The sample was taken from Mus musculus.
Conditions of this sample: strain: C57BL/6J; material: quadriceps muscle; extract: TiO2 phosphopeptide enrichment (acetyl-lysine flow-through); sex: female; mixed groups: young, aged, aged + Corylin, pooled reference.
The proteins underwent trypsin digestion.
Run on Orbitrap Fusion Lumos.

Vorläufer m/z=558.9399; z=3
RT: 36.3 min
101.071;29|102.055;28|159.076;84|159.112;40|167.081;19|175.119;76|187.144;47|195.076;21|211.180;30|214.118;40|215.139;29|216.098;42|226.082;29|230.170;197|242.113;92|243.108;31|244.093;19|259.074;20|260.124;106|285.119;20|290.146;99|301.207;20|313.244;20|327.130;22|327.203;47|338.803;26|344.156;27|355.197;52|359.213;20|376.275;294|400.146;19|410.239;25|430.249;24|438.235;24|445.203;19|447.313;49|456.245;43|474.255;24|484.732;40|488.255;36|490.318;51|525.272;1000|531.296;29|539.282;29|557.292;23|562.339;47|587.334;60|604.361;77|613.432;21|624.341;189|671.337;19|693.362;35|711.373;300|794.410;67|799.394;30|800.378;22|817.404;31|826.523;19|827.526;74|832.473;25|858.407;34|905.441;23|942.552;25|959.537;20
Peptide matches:
#1 TGTLTTNQM[+15.9949]SVC[+45.9877]K[+229.1629] [99%]
Calculated monoisotopic mass: 1673.7990 Da
Bond coverage: 8 of 12
Source protein: Sarcoplasmic/endoplasmic reticulum calcium ATPase 1 (Atp2a1, Q8R429)
Location: 353-365
Measured neutral mass: 1673.798 Da
Residues whose order the peaks leave open: T1-G2, L4-T5, T6-Q8
Peaks accounted for:
101.07	immonium Q
159.08	b2
187.14	int. TL-CO
215.14	int. TL
216.10	int. TN
230.17	whole tag
242.11	b3-H2O
243.11	int. NQ
260.12	b3
344.16	int. TNQ
355.20	b4-H2O
376.28	y1
445.20	int. TTNQ
456.25	b5-H2O
474.26	b5
484.73	y6-H2O(2+)
525.27	y2
557.29	b6-H2O
624.34	y3
671.34	b7-H2O
693.36	y4-H2O
711.37	y4
794.41	y5-CH4SO
799.39	b8-H2O
800.38	b8-NH3
817.40	b8
858.41	y5